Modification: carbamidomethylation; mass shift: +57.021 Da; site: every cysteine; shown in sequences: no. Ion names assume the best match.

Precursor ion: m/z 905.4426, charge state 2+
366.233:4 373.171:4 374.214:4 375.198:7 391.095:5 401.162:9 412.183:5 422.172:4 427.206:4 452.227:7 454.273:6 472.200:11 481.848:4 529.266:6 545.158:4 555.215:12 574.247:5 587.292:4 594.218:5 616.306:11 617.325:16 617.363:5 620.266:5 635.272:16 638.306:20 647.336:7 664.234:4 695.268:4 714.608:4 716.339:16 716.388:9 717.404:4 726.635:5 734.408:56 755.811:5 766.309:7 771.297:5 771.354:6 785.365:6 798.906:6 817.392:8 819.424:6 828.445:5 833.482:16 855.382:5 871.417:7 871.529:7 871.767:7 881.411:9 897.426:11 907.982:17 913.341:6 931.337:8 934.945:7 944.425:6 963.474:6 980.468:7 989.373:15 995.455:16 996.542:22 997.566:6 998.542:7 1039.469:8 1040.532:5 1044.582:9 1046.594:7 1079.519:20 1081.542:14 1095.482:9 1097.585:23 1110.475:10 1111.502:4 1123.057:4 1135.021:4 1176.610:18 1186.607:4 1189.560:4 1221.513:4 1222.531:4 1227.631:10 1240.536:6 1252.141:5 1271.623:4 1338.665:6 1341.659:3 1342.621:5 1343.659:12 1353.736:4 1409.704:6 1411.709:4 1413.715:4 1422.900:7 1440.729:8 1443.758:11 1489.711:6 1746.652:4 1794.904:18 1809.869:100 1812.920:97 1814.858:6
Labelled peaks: 375.20 y3; 617.33 y5; 716.39 y6; 1044.58 y8; 1338.67 y10; 1409.70 y11; 401.16 b4; 472.20 b5; 635.27 b6; 766.31 b7; 373.17 a4; 1809.87 precursor
What it could be:
1) DVDAAYMNK[+86.0368]VELEAR [40%]
2) another sequence or form [60%]
Measured neutral mass: 1808.871 Da

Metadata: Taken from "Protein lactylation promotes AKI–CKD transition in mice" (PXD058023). Sampled organism(s): Mus musculus. Proteolytic enzyme: trypsin. Data acquired on timsTOF Pro. Processing: isotope clusters collapsed and converted to charge 1; other peaks left as measured.